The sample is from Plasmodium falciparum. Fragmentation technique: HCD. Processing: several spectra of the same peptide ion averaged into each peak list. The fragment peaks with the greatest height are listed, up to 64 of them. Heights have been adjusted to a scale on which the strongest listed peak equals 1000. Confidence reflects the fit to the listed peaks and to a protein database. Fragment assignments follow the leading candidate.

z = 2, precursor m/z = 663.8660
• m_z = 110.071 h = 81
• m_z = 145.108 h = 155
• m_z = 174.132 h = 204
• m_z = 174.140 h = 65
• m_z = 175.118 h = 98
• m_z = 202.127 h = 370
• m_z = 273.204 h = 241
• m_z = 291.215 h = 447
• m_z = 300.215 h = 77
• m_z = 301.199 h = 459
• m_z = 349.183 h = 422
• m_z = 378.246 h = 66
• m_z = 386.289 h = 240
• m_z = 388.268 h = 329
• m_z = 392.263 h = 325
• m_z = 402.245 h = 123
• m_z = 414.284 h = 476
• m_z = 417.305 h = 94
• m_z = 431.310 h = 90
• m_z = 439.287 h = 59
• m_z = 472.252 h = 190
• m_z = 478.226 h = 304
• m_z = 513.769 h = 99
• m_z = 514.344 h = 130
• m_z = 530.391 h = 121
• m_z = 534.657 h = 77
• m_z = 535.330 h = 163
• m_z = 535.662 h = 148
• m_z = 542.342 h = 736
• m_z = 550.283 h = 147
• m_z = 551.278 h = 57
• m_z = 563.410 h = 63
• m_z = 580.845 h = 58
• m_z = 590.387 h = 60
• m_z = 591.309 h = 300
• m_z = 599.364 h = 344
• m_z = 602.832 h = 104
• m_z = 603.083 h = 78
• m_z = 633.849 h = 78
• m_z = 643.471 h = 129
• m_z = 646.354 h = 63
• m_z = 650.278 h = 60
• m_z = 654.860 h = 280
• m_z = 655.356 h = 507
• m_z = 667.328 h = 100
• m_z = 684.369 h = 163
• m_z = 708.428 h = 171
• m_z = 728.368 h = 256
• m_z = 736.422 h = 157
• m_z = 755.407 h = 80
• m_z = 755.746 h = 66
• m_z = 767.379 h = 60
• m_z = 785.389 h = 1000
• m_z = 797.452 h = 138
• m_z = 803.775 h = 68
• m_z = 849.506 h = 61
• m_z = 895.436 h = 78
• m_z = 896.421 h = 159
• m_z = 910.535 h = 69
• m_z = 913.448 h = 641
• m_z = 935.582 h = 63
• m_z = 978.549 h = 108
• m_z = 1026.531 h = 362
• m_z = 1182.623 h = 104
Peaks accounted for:
| m/z | ion |
|---|---|
| 110.07 | imm(H) |
| 145.11 | intact tag |
| 175.12 | y1 |
| 273.20 | a2 |
| 301.20 | b2 |
| 349.18 | y3 |
| 386.29 | a3 |
| 414.28 | b3 |
| 478.23 | y4 |
| 513.77 | y9^2+ |
| 514.34 | a4 |
| 542.34 | b4 |
| 591.31 | y5 |
| 599.36 | b5 |
| 654.86 | parent-H2O^2+ |
| 655.36 | parent-NH3^2+ |
| 708.43 | a6 |
| 728.37 | y6 |
| 736.42 | b6 |
| 767.38 | y7-H2O |
| 785.39 | y7 |
| 849.51 | b7 |
| 895.44 | y8-H2O |
| 896.42 | y8-NH3 |
| 913.45 | y8 |
| 978.55 | b8 |
| 1026.53 | y9 |
Top candidate: [+144.1021]-GVLQGHLESSR
Confidence in the match: 0.99
Alternatives: n/a
Modifications: an iTRAQ 4-plex tag on the N-terminus; Formula: C53[13C]3H95N18[15N]O18; Monoisotopic mass: 1325.7173 Da; Share of listed intensity explained: 63%; Bonds covered: 8 of 10; Residues the ladder does not order: G1-V2